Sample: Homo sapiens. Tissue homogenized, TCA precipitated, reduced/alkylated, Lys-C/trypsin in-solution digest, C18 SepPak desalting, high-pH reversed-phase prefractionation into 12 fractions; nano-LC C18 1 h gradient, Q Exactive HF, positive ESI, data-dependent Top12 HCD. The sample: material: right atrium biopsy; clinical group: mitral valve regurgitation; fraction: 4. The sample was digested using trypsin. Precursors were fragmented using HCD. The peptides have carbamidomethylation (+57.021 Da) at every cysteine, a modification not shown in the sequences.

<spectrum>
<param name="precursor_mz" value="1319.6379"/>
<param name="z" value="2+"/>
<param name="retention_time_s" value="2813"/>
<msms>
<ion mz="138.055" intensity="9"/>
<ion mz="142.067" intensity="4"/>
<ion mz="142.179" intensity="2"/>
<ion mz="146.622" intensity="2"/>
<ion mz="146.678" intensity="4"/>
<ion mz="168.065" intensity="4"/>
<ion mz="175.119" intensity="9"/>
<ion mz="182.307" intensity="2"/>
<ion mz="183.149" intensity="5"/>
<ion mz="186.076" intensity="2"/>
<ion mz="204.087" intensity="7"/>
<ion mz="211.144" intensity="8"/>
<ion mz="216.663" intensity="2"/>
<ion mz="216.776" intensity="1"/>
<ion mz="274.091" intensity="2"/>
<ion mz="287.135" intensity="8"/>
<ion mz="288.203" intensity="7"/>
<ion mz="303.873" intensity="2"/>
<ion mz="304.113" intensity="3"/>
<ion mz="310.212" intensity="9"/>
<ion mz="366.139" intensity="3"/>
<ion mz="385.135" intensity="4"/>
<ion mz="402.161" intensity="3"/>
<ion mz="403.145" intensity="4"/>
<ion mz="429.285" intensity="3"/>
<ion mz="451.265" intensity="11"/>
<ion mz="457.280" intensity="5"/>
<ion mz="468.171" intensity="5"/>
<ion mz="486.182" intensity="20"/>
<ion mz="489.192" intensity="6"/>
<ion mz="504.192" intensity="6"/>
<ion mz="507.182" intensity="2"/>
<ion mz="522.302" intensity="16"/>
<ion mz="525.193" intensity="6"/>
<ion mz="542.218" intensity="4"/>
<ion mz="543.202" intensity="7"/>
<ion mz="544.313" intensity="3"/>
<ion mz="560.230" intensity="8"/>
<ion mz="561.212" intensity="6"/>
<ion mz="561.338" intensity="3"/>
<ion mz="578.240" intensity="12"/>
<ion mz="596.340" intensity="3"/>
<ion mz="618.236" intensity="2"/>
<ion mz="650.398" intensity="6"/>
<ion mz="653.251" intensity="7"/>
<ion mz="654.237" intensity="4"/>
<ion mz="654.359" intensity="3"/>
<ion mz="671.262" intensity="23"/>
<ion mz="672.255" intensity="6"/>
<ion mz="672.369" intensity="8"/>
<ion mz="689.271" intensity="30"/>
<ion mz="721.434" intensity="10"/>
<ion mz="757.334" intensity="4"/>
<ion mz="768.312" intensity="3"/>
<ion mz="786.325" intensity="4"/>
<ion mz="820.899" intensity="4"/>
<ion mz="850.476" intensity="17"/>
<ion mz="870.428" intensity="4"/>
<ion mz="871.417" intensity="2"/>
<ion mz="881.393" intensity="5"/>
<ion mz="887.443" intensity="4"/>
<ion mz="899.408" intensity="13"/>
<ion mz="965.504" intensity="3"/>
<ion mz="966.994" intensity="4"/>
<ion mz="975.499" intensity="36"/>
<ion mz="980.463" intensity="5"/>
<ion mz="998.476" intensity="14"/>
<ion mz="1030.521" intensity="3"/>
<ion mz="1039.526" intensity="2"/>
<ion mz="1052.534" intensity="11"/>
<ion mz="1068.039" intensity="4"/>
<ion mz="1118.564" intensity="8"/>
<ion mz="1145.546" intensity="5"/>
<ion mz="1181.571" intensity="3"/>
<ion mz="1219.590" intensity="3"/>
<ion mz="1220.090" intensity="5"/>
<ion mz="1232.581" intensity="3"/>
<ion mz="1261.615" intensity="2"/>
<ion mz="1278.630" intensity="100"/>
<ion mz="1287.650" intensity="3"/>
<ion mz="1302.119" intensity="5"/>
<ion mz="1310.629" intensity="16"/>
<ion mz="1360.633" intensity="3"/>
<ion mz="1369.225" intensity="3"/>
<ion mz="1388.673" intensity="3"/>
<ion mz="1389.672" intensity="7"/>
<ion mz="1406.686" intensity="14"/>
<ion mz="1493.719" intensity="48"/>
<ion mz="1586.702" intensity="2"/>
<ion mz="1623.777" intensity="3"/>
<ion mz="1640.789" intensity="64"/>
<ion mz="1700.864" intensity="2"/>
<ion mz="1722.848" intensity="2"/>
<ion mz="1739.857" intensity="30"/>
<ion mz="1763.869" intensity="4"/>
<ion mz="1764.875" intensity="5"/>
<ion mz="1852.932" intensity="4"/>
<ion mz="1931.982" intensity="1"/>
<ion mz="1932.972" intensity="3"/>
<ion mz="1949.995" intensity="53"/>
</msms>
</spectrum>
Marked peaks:
m/z 175.119: y1
m/z 288.203: y2
m/z 451.265: y3
m/z 522.302: y4
m/z 650.398: y5
m/z 721.434: y6
m/z 850.476: y7
m/z 965.504: y8
m/z 1052.534: y9
m/z 1181.571: y10
m/z 1278.630: y11
m/z 1406.686: y12
m/z 1493.719: y13
m/z 1640.789: y14
m/z 820.899: y14 2+
m/z 1739.857: y15
m/z 870.428: y15 2+
m/z 1852.932: y16
m/z 1949.995: y17
m/z 975.499: y17 2+
m/z 1039.526: y18 2+
m/z 1068.039: y19 2+
m/z 1118.564: y20 2+
m/z 1219.590: y22 2+
m/z 403.145: b4
m/z 504.192: b5
m/z 561.212: b6
m/z 689.271: b7
m/z 786.325: b8
m/z 899.408: b9
m/z 998.476: b10
m/z 1145.546: b11
m/z 1232.581: b12
m/z 1360.633: b13
m/z 1388.673: y12-H2O
m/z 1389.672: y12-NH3
m/z 1931.982: y17-H2O
m/z 1932.972: y17-NH3
m/z 966.994: y17-NH3 2+
m/z 1030.521: y18-H2O 2+
m/z 385.135: b4-H2O
m/z 486.182: b5-H2O
m/z 543.202: b6-H2O
m/z 671.262: b7-H2O
m/z 768.312: b8-H2O
m/z 881.393: b9-H2O
m/z 980.463: b10-H2O
m/z 871.417: a9
m/z 1310.629: precursor-H2O 2+
m/z 183.149: internal PI-CO
m/z 211.144: internal PI
m/z 287.135: internal TGQ
m/z 304.113: internal SDT
m/z 310.212: internal PIV
m/z 402.161: internal DTGQ
m/z 457.280: internal PIVF
m/z 544.313: internal PIVFS
m/z 672.369: internal PIVFSQ
m/z 1220.090: y22 2+ isotope
Proposed peptide: EASDTGQPIVFSQPESDEAKAYLR (firm)
Molecular formula: C114H176N30O42
Calculated monoisotopic mass: 2637.2558 Da
Mass error: +2.0 ppm
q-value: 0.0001
Species: Homo sapiens
Neutral mass: 2637.261 Da
Residues whose order the peaks leave open: E1-A2, S3-D4